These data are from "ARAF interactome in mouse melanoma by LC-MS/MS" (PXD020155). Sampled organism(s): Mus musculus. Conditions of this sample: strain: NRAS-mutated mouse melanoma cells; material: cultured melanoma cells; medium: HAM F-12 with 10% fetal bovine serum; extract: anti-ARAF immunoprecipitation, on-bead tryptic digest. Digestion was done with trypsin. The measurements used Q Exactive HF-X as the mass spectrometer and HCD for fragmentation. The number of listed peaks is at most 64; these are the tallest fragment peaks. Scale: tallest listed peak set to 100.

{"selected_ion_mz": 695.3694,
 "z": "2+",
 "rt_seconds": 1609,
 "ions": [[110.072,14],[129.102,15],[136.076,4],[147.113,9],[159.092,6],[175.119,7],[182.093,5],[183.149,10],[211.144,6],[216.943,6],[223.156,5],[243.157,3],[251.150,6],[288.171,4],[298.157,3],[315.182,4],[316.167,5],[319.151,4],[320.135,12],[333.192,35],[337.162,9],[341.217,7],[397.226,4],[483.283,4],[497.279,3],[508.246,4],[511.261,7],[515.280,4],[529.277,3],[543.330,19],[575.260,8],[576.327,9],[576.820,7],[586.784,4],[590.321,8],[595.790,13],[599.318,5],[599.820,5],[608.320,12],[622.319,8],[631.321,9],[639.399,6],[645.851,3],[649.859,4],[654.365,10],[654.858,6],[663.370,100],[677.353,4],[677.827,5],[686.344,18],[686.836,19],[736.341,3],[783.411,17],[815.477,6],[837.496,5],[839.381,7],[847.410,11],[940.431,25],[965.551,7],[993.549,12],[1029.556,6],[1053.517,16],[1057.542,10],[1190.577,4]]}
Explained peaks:
129.102	y1-18
147.113	y1
159.092	Imm-W
315.182	y2-18
316.167	y2-17
333.192	y2
397.226	internal-PIW
511.261	b5-64
529.277	b10^2+
543.330	y4
575.260	b5
622.319	b11^2+
663.370	parent-64^2+
783.411	b8-64
815.477	y7
847.410	b8
993.549	b10-64
1029.556	a10
1057.542	b10
Top candidate: GM[Oxidation]RVDGSKPIWK
Probability correct: 90%
Mods: oxidation on M2
Chemical formula: C61H100N18O17S
Theoretical neutral mass: 1388.7235 Da
Precursor error: +0.6 ppm
Share of listed intensity explained: 46%
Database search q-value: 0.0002
Source protein: FMR1-interacting protein NUFIP2 (Nufip2, Q5F2E7)
Location: 270-281
Organism: Mus musculus
Measured neutral mass: 1388.724 Da
Stretches of unproven order: G1-D5, G6-K8, P9-I10
Likely interfering peptide: QAHLTNQYMQR, 2+, precursor 695.34. Ions: y1 175.119, b3 337.162, y6 839.381, y7 940.431, y8 1053.517, y9 1190.577